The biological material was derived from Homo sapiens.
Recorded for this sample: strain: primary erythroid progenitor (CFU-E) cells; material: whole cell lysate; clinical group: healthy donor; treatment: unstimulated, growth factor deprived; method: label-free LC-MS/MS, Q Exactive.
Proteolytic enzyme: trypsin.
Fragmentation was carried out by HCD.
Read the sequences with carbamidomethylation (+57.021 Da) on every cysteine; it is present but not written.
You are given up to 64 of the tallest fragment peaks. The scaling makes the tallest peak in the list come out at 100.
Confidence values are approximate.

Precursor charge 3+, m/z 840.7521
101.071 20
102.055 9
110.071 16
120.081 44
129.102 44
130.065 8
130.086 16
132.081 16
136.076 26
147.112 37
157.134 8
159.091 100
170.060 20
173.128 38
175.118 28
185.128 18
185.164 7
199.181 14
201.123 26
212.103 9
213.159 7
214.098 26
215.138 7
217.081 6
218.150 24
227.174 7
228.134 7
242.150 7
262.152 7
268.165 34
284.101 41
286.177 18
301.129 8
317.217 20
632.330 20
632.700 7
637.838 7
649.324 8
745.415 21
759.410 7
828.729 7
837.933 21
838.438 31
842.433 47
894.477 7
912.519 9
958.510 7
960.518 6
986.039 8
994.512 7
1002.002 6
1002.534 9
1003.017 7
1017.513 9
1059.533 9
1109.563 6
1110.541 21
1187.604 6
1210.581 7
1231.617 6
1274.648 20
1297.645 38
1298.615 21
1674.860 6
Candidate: WNTDNTLGTEISWENKLAEGLK with an M+1 precursor (0.85) / another sequence or form (0.15)
Modified residues: none | Elemental formula: C111H171N29O38 | Monoisotopic mass: 2518.2340 Da | Bond coverage: 7 of 21 | Organism: Homo sapiens | Residues the ladder does not order: W1-N2, D4-T6, G8-I11, S12-E19, G20-L21
Marked peaks:
mz,ion
159.091,immonium W
129.102,y1-H2O
284.101,b2-NH3
147.112,y1
838.438,y15²⁺ 13C
837.933,y15²⁺
317.217,y3
130.086,y1-NH3
1059.533,y19²⁺
102.055,immonium E
301.129,b2
894.477,y16²⁺
637.838,y11²⁺
1674.860,y15